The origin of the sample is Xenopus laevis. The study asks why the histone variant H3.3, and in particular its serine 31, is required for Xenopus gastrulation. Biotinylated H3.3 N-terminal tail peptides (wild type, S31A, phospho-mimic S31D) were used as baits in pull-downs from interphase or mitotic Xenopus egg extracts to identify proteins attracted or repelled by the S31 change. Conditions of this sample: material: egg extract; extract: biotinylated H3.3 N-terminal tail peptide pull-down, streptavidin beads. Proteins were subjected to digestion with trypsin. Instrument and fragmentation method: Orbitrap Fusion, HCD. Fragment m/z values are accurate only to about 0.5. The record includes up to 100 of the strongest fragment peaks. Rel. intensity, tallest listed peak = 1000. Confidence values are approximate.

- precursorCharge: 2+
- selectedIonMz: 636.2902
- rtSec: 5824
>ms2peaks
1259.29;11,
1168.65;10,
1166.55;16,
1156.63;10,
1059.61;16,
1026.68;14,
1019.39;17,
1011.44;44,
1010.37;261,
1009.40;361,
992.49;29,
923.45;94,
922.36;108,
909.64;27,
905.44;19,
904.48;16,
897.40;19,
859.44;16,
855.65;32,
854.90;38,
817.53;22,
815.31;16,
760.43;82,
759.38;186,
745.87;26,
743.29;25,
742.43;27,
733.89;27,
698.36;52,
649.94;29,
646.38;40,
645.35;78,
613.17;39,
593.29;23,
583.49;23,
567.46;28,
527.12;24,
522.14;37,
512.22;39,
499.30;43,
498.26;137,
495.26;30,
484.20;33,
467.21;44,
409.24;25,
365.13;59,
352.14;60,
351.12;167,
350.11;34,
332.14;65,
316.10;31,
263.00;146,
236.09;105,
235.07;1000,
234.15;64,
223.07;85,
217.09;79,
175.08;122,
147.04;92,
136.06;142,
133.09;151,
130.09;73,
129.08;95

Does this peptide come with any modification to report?
No.

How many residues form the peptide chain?
Peptide length = 10 residues.

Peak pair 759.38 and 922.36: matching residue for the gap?
For a gap of 162.98, the match is tyrosine (Y), with residue mass 163.06.

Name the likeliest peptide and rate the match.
{"DFSYNFFGFK": "99%"}

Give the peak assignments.
| m/z | ion |
|---|---|
| 129.08 | y1-H2O |
| 136.06 | imm Y |
| 147.04 | y1 |
| 235.07 | a2 |
| 263.00 | b2 |
| 332.14 | b3-H2O |
| 350.11 | b3 |
| 351.12 | y3 |
| 495.26 | b4-H2O |
| 498.26 | y4 |
| 499.30 | y4+i |
| 645.35 | y5 |
| 646.38 | y5+i |
| 759.38 | y6 |
| 760.43 | y6+i |
| 922.36 | y7 |
| 1009.40 | y8 |
| 1010.37 | y8+i |

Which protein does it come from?
Ribonucleoside-diphosphate reductase (rrm1.L, Q6GM88), residues 140 to 149; it is shared, with other genes numbering 4.

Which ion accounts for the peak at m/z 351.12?
Assignment for m/z 351.12: y3, i.e. the last 3 residues (GFK), charge 1+.